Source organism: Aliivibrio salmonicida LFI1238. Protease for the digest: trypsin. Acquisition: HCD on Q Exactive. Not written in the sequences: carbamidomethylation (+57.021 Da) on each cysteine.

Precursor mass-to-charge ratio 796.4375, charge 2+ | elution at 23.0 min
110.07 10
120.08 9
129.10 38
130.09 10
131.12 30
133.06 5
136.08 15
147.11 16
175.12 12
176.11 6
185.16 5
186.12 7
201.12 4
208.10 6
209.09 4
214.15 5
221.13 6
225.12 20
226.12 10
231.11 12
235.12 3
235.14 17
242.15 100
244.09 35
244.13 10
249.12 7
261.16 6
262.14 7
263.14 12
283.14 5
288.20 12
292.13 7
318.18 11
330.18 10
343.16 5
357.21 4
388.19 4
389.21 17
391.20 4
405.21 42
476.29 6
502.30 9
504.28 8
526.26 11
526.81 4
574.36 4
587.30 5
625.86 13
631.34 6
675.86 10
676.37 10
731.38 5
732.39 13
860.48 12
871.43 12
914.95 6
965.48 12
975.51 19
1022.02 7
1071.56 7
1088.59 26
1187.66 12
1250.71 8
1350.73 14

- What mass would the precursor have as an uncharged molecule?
  That works out to 1590.860 Da: (m/z − 1.00728) × 2.

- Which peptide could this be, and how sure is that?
  LQYVIDKTEIAGNK, 99%

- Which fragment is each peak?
  242.15 is b2 | 405.21 is b3 | 129.10 is y1-H2O | 1088.59 is y10 | 225.12 is b2-NH3 | 975.51 is y9 | 389.21 is y4 | 235.14 is int(YV-CO) | 147.11 is y1 | 136.08 is immonium Y | 1350.73 is y12 | 732.39 is b6 | 860.48 is b7 | 1187.66 is y11 | 263.14 is int(YV) | 318.18 is y3 | 244.13 is y2-NH3 | 676.37 is y12(2+) isotope | 130.09 is y1-NH3 | 675.86 is y12(2+) | 502.30 is y5 | 504.28 is b4 | 292.13 is int(QY) | 1071.56 is y10-NH3 | 476.29 is a4 | 631.34 is y6 | 261.16 is y2 | 214.15 is a2 | 731.38 is y13-NH3(2+) | 391.20 is int(QYV) | 357.21 is int(IDK) | 388.19 is b3-NH3

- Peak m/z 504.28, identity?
  m/z 504.28 = b4; the first 4 residues (LQYV), charge 1+.

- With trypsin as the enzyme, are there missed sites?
  The number of missed sites is 1: after K7.